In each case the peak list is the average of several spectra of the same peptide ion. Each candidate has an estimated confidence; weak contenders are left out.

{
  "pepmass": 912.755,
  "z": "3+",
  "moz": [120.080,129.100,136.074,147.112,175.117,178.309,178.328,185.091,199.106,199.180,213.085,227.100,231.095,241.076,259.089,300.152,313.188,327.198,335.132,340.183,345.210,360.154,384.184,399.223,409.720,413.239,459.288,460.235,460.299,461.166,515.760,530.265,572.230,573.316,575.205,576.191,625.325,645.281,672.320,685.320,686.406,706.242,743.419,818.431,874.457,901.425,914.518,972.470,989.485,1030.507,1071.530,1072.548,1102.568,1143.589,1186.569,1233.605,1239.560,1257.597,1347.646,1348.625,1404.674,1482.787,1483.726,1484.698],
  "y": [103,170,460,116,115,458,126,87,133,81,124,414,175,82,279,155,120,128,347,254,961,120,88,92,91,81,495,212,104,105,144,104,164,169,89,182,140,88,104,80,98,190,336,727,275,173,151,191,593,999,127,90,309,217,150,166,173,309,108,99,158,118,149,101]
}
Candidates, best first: {"TGAFGYNAAN[+0.9840]GEFGDMIEFGILDPTK": "about even", "TGAFGYN[+0.9840]AANGEFGDMIEFGILDPTK": "less likely"}
These differ only in where the modification sits.
Identified fragments, taking the likeliest candidate: 147.112 -> y1 +K | 345.210 -> y3 +PT | 460.235 -> y4 +D | 573.316 -> y5 +L | 686.406 -> y6 +I | 743.419 -> y7 +G | 129.100 -> y1-H2O | 327.198 -> y3-H2O | 120.080 -> Imm-F | 136.074 -> Imm-Y

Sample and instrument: Sample organism: Escherichia coli. Dissociation method: HCD.